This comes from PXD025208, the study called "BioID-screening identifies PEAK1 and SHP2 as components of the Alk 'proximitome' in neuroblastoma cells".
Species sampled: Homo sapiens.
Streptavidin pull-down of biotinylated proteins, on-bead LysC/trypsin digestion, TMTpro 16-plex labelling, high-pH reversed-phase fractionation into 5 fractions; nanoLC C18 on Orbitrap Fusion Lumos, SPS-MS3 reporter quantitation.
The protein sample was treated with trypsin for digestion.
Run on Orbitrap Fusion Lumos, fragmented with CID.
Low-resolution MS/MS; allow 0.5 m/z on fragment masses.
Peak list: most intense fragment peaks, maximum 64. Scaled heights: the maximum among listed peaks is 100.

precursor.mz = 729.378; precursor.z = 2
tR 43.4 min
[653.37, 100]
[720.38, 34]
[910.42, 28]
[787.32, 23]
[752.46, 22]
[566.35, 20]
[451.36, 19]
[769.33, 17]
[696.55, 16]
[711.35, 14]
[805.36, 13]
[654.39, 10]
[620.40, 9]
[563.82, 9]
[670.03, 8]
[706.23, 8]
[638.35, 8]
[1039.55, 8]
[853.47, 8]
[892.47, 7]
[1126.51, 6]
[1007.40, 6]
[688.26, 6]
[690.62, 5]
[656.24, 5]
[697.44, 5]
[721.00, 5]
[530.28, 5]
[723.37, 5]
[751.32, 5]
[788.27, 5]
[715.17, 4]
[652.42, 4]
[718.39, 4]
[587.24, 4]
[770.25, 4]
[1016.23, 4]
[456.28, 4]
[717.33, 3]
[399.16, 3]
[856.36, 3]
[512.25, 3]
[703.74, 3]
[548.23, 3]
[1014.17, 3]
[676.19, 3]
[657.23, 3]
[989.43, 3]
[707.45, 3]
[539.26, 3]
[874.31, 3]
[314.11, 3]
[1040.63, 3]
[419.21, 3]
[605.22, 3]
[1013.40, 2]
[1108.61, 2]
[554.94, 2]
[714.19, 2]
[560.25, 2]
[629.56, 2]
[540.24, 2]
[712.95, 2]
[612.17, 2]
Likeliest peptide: MSISEGTVSDK(tmtpro)
Reliability: almost certain
Lower-ranked matches: n/a
PTMs: a TMTpro tag on K11; Formula: C54[13C]7H105N13[15N]2O23S; Explained intensity: 68%; Protein match: Microtubule-associated protein 1B (MAP1B, P46821); Protein positions: 1519-1529; Measured neutral mass: 1456.741 Da
Fragment annotation: 653.37 = y3 | 720.38 = precursor-H2O^2+ | 910.42 = y6 | 787.32 = b8-H2O | 752.46 = y4 | 566.35 = y2 | 451.36 = y1 | 805.36 = b8 | 654.39 = y3 M+1 | 620.40 = y9^2+ | 563.82 = y8^2+ | 706.23 = b7 | 1039.55 = y7 | 853.47 = y5 | 1126.51 = y8 | 1007.40 = b10 | 688.26 = b7-H2O | 530.28 = b5-H2O | 788.27 = b8-H2O M+1 | 587.24 = b6-H2O | 548.23 = b5 | 989.43 = b10-H2O | 874.31 = b9-H2O | 314.11 = b3-H2O | 1040.63 = y7 M+1 | 419.21 = b4 | 605.22 = b6 | 1108.61 = y8-H2O